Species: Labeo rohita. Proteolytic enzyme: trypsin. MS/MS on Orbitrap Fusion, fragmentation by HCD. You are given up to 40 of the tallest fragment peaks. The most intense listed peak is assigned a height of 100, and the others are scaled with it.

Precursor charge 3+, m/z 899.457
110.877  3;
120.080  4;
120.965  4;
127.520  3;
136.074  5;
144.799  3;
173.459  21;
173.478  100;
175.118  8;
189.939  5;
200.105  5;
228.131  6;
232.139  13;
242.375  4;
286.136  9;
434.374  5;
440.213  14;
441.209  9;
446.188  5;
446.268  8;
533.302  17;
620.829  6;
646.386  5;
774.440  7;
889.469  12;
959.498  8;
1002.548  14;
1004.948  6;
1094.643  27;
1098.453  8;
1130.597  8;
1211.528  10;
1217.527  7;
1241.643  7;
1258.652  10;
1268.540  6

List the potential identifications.
DGLEDPLDDAGLVQQQLDQLSTIGR
Reliability: high, 90%

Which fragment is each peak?
ion	m/z
y1	175.118
y2	232.139
b3	286.136
y4	446.268
y5	533.302
y11-H2O 2+	620.829
y6	646.386
y7	774.440
y8	889.469
y9	1002.548
b11	1098.453
y10	1130.597
b12	1211.528
y11-NH3	1241.643
y11	1258.652

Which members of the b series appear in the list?
b3, b11 and b12.

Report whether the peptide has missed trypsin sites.
There are none.